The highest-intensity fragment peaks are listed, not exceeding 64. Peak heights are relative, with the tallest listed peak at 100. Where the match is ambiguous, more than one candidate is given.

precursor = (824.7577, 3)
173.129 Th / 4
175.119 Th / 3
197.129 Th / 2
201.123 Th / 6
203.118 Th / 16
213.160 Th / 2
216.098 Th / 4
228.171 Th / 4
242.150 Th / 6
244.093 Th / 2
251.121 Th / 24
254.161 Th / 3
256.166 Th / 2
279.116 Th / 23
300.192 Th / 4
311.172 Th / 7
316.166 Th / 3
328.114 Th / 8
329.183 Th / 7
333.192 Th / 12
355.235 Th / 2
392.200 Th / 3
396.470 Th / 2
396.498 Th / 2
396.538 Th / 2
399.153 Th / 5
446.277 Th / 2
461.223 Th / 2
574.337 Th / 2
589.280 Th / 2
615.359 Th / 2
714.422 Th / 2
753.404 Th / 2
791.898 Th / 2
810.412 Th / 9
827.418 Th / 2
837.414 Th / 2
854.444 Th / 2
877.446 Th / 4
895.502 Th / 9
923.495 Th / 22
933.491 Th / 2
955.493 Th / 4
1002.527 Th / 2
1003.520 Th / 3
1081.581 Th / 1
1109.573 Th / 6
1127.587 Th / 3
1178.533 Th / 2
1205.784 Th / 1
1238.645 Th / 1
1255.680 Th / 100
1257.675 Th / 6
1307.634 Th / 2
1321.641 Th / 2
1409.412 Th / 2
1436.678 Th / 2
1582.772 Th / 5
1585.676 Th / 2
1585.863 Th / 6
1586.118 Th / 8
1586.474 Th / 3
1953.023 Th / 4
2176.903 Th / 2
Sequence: FMIQSIVAPDDPRPTTEQLWK (99%)
Mods: none; Molecular formula: C112H174N28O33S; Mass error: -0.2 ppm; Bonds covered: 11 of 20; Protein: Putative vesicle-associated membrane protein (Vamp) (G4VKP4); Species: Schistosoma mansoni; Precursor neutral mass: 2471.251 Da
Identified fragments:
173.129 Th / 4 int(SI-CO)
175.119 Th / 3 unknown
197.129 Th / 2 unknown
201.123 Th / 6 int(SI)
203.118 Th / 16 unknown
213.160 Th / 2 int(IV)
216.098 Th / 4 int(QS)
228.171 Th / 4 unknown
242.150 Th / 6 int(IQ)
244.093 Th / 2 unknown
251.121 Th / 24 a(2)
254.161 Th / 3 int(PR)
256.166 Th / 2 unknown
279.116 Th / 23 b(2)
300.192 Th / 4 int(SIV)
311.172 Th / 7 int(IQS-H2O)
316.166 Th / 3 y(2)-NH3
328.114 Th / 8 int(PDD)
329.183 Th / 7 int(IQS)
333.192 Th / 12 y(2)
355.235 Th / 2 unknown
392.200 Th / 3 b(3)
396.470 Th / 2 unknown
396.498 Th / 2 unknown
396.538 Th / 2 unknown
399.153 Th / 5 int(APDD)
446.277 Th / 2 y(3)
461.223 Th / 2 unknown
574.337 Th / 2 y(4)
589.280 Th / 2 b(5)-H2O
615.359 Th / 2 unknown
714.422 Th / 2 unknown
753.404 Th / 2 unknown
791.898 Th / 2 y(13)^2+
810.412 Th / 9 unknown
827.418 Th / 2 y(14)^2+
837.414 Th / 2 unknown
854.444 Th / 2 unknown
877.446 Th / 4 unknown
895.502 Th / 9 unknown
923.495 Th / 22 unknown
933.491 Th / 2 y(16)^2+
955.493 Th / 4 unknown
1002.527 Th / 2 y(8)
1003.520 Th / 3 unknown
1081.581 Th / 1 unknown
1109.573 Th / 6 unknown
1127.587 Th / 3 unknown
1178.533 Th / 2 unknown
1205.784 Th / 1 unknown
1238.645 Th / 1 y(10)-NH3
1255.680 Th / 100 y(10)
1257.675 Th / 6 unknown
1307.634 Th / 2 unknown
1321.641 Th / 2 unknown
1409.412 Th / 2 unknown
1436.678 Th / 2 unknown
1582.772 Th / 5 unknown
1585.676 Th / 2 unknown
1585.863 Th / 6 unknown
1586.118 Th / 8 unknown
1586.474 Th / 3 unknown
1953.023 Th / 4 y(17)
2176.903 Th / 2 unknown

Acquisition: The sample was taken from Schistosoma mansoni. Sample conditions: material: esophageal fragment; time: adult, 45 days after mouse infection. The digesting enzyme was trypsin.